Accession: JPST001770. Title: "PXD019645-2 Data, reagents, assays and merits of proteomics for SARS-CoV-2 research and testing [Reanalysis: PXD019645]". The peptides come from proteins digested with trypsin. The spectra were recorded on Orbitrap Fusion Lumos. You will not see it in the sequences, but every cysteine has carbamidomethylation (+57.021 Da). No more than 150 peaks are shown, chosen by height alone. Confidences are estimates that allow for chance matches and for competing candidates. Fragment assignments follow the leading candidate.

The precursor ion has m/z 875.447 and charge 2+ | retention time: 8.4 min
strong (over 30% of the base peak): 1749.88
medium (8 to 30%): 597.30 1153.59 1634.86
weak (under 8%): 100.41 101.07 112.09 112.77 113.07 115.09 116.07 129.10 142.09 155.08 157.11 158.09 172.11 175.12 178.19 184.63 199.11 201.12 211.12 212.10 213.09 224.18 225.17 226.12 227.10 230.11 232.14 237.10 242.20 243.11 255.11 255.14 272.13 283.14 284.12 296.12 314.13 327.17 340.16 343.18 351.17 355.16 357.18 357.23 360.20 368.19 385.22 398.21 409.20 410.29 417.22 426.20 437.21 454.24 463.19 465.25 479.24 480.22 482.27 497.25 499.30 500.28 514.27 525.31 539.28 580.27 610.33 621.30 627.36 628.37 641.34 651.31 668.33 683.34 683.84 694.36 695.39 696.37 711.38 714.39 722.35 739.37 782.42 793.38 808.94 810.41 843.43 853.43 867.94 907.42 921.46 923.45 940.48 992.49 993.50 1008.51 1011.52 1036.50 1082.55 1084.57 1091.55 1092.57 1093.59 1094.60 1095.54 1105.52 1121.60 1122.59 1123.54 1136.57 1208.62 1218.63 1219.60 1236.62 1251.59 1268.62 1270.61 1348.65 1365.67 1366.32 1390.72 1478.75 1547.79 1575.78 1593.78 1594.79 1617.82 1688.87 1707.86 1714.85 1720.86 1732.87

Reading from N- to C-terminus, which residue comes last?
Arginine [R].

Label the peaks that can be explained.
175.12 [y_1 +R], 232.14 [y_2 +G], 360.20 [y_3 +Q], 417.22 [y_4 +G], 514.27 [y_5 +P], 627.36 [y_6 +L], 714.39 [y_7 +S], 843.43 [y_8 +E], 940.48 [y_9 +P], 1011.52 [y_10 +A], 1082.55 [y_11 +A], 1153.59 [y_12 +A], 1268.62 [y_13 +D], 1365.67 [y_14 +P], 683.34 [y_14++], 1478.75 [y_15 +L], 1634.86 [y_16 +R], 272.13 [b_2 +DR], 385.22 [b_3 +L], 482.27 [b_4 +P], 597.30 [b_5 +D], 668.33 [b_6 +A], 739.37 [b_7 +A], 810.41 [b_8 +A], 454.24 [b_9++ +P], 1036.50 [b_10 +E], 1123.54 [b_11 +S], 1236.62 [b_12 +L], 1575.78 [b_16], 157.11 [y_1-H2O], 158.09 [y_1-NH3], 497.25 [y_5-NH3], 610.33 [y_6-NH3], 696.37 [y_7-H2O], 923.45 [y_9-NH3], 1136.57 [y_12-NH3], 1251.59 [y_13-NH3], 1348.65 [y_14-NH3], 1617.82 [y_16-NH3], 255.11 [b_2-NH3], 368.19 [b_3-NH3], 465.25 [b_4-NH3], 580.27 [b_5-NH3], 651.31 [b_6-NH3], 722.35 [b_7-NH3], 793.38 [b_8-NH3], 1105.52 [b_11-H2O], 1219.60 [b_12-NH3], 711.38 [a_7], 782.42 [a_8], 1008.51 [a_10], 1095.54 [a_11], 1208.62 [a_12], 1749.88 [parent], 155.08 [PG internal], 199.11 [PE-CO internal], 201.12 [SL internal], 213.09 [PD internal], 227.10 [PE internal], 243.11 [GQG internal], 283.14 [PGQ internal], 284.12 [PDA internal], 296.12 [PES-H2O internal], 314.13 [PES internal], 340.16 [PGQG internal], 355.16 [PDAA internal], 426.20 [PDAAA internal], 101.07 [immonium Q], 112.09 [immonium R-NH3], 683.84 [y_14++ M+1]

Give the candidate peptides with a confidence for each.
{"DRLPDAAAPESLPGQGR": "confident"}

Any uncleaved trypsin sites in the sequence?
1, namely after R2.